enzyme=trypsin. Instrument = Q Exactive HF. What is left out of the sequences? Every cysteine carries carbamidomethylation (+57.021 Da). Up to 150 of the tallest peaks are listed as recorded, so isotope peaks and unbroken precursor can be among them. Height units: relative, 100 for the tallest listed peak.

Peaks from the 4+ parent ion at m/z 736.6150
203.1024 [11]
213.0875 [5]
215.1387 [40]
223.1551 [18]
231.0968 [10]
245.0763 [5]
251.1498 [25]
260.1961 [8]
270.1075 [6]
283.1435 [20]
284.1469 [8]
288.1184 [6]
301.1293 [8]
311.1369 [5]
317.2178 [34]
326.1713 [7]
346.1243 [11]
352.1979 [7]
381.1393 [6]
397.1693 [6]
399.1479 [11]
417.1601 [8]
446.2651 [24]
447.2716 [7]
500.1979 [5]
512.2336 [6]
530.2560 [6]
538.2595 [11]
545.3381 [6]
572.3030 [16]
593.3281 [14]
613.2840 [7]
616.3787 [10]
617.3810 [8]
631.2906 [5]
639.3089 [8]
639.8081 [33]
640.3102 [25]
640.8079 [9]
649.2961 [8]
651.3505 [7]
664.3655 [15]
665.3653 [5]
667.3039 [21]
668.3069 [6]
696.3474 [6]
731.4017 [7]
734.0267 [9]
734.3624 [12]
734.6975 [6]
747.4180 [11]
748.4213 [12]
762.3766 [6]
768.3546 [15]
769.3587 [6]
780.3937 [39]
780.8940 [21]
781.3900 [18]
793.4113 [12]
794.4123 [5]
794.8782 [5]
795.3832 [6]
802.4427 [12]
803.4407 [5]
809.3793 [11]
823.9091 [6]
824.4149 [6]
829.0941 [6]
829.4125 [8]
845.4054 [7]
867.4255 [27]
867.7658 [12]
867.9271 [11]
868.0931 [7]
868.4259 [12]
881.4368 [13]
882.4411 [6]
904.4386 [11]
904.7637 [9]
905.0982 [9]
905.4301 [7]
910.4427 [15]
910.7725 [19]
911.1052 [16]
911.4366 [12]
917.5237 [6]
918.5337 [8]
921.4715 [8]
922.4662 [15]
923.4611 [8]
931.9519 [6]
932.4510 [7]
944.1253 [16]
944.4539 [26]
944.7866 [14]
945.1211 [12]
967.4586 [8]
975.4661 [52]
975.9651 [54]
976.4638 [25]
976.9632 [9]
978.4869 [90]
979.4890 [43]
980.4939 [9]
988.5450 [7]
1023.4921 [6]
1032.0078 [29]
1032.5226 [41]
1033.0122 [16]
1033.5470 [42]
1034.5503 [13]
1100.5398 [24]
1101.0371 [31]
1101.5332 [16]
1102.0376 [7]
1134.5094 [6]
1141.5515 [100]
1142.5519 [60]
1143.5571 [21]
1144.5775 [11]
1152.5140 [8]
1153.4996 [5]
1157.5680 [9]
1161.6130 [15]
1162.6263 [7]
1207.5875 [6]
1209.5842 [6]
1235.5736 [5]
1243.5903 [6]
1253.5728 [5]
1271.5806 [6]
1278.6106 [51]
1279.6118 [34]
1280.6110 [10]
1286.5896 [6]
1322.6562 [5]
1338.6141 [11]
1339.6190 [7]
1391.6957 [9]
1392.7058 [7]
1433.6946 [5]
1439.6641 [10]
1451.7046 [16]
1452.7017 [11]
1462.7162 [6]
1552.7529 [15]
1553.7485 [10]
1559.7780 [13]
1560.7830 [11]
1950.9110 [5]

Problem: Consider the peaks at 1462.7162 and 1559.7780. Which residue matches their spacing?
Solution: The gap equals 97.0618 and corresponds to proline (P), which has a residue mass of 97.0528.

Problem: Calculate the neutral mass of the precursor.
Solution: Using (m/z − 1.00728) × 4, the mass is 2942.431 Da.

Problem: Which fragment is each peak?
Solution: 260.1961 y2 +LK; 317.2178 y3 +G; 446.2651 y4 +E; 593.3281 y5 +F; 664.3655 y6 +A; 793.4113 y7 +E; 921.4715 y8 +Q; 978.4869 y9 +G; 1141.5515 y10 +Y; 1278.6106 y11 +H; 639.8081 y11++; 1391.6957 y12 +L; 696.3474 y12++; 1462.7162 y13 +A; 1559.7780 y14 +P; 780.3937 y14++; 823.9091 y15++ +S; 867.4255 y16++ +S; 931.9519 y17++ +E; 975.4661 y18++ +S; 1032.0078 y19++ +I; 1100.5398 y20++ +H; 734.0267 y20+++; 1207.5875 y22++ +TL; 829.0941 y23+++ +A; 910.4427 y25+++ +ED; 944.1253 y26+++ +T; 215.1387 b2 +LT; 530.2560 b5 +EDA; 631.2906 b6 +T; 881.4368 b8 +LH; 1552.7529 b15; 904.4386 y8-NH3; 1023.4921 y19-NH3++; 326.1713 b3-H2O; 512.2336 b5-H2O; 613.2840 b6-H2O; 203.1024 internal TE-CO; 213.0875 internal TE-H2O; 223.1551 internal LH-CO; 231.0968 internal TE; 245.0763 internal ED; 251.1498 internal LH; 270.1075 internal DAT-H2O; 288.1184 internal DAT; 301.1293 internal HY; 346.1243 internal TED; 352.1979 internal TLH; 417.1601 internal TEDA; 447.2716 y4 isotope; 640.3102 y11++ isotope; 640.8079 y11++ 2nd isotope; 665.3653 y6 isotope; 734.3624 y20+++ isotope; 734.6975 y20+++ 2nd isotope; 780.8940 y14++ isotope; 781.3900 y14++ 2nd isotope; 794.4123 y7 isotope; 824.4149 y15++ isotope; 867.9271 y16++ isotope; 868.4259 y16++ 2nd isotope; 882.4411 b8 isotope; 910.7725 y25+++ isotope; 911.1052 y25+++ 2nd isotope; 911.4366 y25+++ 3rd isotope; 932.4510 y17++ isotope; 944.4539 y26+++ isotope; 944.7866 y26+++ 2nd isotope; 945.1211 y26+++ 3rd isotope; 975.9651 y18++ isotope; 976.4638 y18++ 2nd isotope; 976.9632 y18++ 3rd isotope; 979.4890 y9 isotope; 980.4939 y9 2nd isotope; 1101.0371 y20++ isotope; 1101.5332 y20++ 2nd isotope; 1102.0376 y20++ 3rd isotope; 1142.5519 y10 isotope; 1143.5571 y10 2nd isotope; 1279.6118 y11 isotope; 1280.6110 y11 2nd isotope; 1392.7058 y12 isotope; 1553.7485 b15 isotope; 1560.7830 y14 isotope

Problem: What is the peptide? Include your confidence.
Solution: LTEDATLHISESSPALHYGQEAFEGLK
Probability: 0.99

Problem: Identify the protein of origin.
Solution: Branched-chain-amino-acid aminotransferase (IGS65_002285, A0AAX1K3V3), residues 35 to 61.

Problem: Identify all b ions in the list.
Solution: b2, b5, b6, b8 and b15.

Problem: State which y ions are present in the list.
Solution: y2, y3, y4, y5, y6, y7, y8, y9, y10, y11, y12, y13, y14, y15, y16, y17, y18, y19, y20, y22, y23, y25 and y26.